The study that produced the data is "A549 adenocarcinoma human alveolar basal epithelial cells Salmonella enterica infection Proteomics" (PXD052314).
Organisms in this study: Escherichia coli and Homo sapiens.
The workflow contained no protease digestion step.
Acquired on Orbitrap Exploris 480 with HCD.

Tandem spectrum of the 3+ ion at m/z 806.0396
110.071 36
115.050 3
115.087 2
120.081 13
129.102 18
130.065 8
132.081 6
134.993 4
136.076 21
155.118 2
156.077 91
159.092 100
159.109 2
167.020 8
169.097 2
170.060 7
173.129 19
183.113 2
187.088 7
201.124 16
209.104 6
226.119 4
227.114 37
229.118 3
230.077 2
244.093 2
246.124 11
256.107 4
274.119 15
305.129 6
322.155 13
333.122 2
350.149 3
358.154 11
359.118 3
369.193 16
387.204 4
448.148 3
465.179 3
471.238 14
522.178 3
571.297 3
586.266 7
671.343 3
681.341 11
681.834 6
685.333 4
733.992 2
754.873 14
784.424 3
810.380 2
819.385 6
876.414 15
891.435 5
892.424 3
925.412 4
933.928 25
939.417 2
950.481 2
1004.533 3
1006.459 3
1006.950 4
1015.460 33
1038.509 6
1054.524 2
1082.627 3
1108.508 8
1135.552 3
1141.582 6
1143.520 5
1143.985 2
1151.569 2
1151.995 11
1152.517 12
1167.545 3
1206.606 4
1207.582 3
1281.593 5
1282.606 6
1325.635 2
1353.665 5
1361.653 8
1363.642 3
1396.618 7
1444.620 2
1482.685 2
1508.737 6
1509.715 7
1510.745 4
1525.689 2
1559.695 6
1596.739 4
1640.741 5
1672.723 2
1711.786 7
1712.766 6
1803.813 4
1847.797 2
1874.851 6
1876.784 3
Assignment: ISWYDNEFGYSNRVVDLMAH
Chance of being right: 0.99
Elemental formula: C109H154N28O33S | Error: +0.7 ppm | Intensity explained: 70% | Cleavages seen: 14 of 19 | Protein match: Glyceraldehyde-3-phosphate dehydrogenase (GAPDH, P04406) | Observed mass: 2415.097 Da | Stretches of unproven order: I1-S2, G9-Y10, S11-V14
Fragment assignments:
- immonium H, 110.071
- immonium F, 120.081
- immonium Y, 136.076
- y1, 156.077
- immonium W, 159.092
- a2, 173.129
- b2-H2O, 183.113
- b2, 201.124
- y2-H2O, 209.104
- y2, 227.114
- DL internal, 229.118
- DN internal, 230.077
- NE internal, 244.093
- SW-CO internal, 246.124
- SW-H2O internal, 256.107
- SW internal, 274.119
- WY-CO internal, 322.155
- WY internal, 350.149
- y3, 358.154
- DNE internal, 359.118
- b3-H2O, 369.193
- b3, 387.204
- WYD internal, 465.179
- y4, 471.238
- y10(2+), 571.297
- y5, 586.266
- y12(2+), 681.341
- y6, 685.333
- y13(2+), 754.873
- y14-H2O(2+), 810.380
- y14(2+), 819.385
- y15(2+), 876.414
- y16-NH3(2+), 925.412
- y16(2+), 933.928
- y17-H2O(2+), 1006.459
- y17-NH3(2+), 1006.950
- y17(2+), 1015.460
- y18(2+), 1108.508
- y10, 1141.582
- y19-NH3(2+), 1143.520
- y12, 1361.653
- y13, 1508.737